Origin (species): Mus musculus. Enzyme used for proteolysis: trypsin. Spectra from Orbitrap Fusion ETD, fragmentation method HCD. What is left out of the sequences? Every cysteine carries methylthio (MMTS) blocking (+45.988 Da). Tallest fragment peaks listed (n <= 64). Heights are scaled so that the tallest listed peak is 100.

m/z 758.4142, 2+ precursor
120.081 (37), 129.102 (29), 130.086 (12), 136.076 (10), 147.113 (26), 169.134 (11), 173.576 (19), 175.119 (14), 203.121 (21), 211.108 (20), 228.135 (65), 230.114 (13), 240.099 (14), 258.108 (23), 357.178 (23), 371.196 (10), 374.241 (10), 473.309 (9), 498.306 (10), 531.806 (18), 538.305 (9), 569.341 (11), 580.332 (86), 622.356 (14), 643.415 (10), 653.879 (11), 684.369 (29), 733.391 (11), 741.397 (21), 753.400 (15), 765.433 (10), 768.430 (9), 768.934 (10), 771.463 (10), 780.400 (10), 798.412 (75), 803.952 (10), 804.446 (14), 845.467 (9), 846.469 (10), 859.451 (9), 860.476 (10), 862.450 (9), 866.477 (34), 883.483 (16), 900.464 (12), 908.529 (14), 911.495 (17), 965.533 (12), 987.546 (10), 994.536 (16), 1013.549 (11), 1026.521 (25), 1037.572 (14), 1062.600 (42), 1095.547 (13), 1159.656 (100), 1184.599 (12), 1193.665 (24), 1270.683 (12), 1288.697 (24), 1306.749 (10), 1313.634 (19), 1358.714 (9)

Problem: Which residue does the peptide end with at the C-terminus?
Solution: The residue is lysine (K).

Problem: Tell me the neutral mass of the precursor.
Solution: Taking the proton mass 1.00728 off the m/z and then multiplying by 2 gives 1514.814 Da.

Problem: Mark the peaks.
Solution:
147.113 → y1
538.305 → y4
765.433 → y6
866.477 → y7
1062.600 → y9
531.806 → y9^2+
1159.656 → y10
580.332 → y10^2+
1288.697 → y11
228.135 → b2
357.178 → b3
129.102 → y1-H2O
130.086 → y1-NH3
1270.683 → y11-H2O
211.108 → b2-NH3
733.391 → b7-H2O
230.114 → int(QE-CO)
240.099 → int(QE-H2O)
258.108 → int(QE)
622.356 → int(PPVTNI)
120.081 → imm(F)

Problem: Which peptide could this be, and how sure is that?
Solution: VQEPPVTNIMFLK [0.99]

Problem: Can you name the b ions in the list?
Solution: b2 and b3.

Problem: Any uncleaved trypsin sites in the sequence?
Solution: There are none.

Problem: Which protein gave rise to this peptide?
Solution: Galactose-3-O-sulfotransferase 2 (Gal3st2, Q6XQH0), residues 39 to 51; it is shared, with other genes numbering 3.